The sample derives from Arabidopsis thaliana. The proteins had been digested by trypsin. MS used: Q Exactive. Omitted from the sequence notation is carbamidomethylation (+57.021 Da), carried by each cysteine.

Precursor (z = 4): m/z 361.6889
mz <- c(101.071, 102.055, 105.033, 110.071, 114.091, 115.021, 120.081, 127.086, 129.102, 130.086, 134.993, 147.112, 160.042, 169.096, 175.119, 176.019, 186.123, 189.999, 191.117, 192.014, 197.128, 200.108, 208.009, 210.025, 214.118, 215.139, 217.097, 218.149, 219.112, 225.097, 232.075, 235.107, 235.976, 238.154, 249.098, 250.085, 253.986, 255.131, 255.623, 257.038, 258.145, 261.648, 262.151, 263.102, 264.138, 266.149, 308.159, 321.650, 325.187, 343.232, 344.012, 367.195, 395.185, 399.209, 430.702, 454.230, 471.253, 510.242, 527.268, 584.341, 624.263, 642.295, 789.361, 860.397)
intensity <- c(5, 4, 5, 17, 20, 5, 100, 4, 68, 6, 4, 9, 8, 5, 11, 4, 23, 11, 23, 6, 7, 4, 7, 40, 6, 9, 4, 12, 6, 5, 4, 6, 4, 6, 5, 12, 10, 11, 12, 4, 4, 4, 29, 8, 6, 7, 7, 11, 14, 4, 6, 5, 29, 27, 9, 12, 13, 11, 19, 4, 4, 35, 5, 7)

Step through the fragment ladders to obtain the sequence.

Precursor at m/z 361.6889 and 4+, hence neutral mass 1442.726 Da.

The y ladder begins at 19.018 (water plus a proton) and is read from the C-terminus:
y1 175.119: +156.101 = R
y2 262.151: +87.032 = S
y3 399.209: +137.058 = H
y4 527.268: +128.059 = Q
y5 642.295: +115.027 = D
y6 789.361: +147.066 = F
y7 860.397: +71.036 = A
Beyond the last y ion, up to the whole peptide (MH+): 583.34 = a gap (residues unknown)

b series, N-terminal residue first, counted from a proton (1.007):
b2 214.118: +213.111 = a gap, perhaps G + R, or N + V
b4 471.253: +257.135 = a gap, perhaps A + W, or E + K, or R + T
b5 584.341: +113.088 = L/I

Sequence with mass gaps: {213.111}{257.135}LAFDQHSR. L stands for leucine or isoleucine, which have the same mass.

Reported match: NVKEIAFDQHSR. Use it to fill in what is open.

- NV: calculated 213.111, observed 213.111
- KE: calculated 257.138, observed 257.135
Peptide mass: 1442.727 Da (calculated).

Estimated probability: 0.99
Peaks accounted for: y1 = 175.119 | y2 = 262.151 | y3 = 399.209 | y3++ = 200.108 | y4 = 527.268 | y4++ = 264.138 | y5 = 642.295 | y5++ = 321.650 | y6 = 789.361 | y6++ = 395.185 | y7 = 860.397 | y7++ = 430.702 | b2 = 214.118 | b4 = 471.253 | b5 = 584.341 | y4-NH3 = 510.242 | y4-H2O++ = 255.131 | y4-NH3++ = 255.623 | b3-NH3 = 325.187 | b4-NH3 = 454.230 | a2 = 186.123 | internal-AF-CO = 191.117 | internal-AF = 219.112 | internal-HS = 225.097 | internal-FD-CO = 235.107 | internal-KE = 258.145 | internal-FD = 263.102 | imm Q = 101.071 | imm E = 102.055 | imm H = 110.071 | imm F = 120.081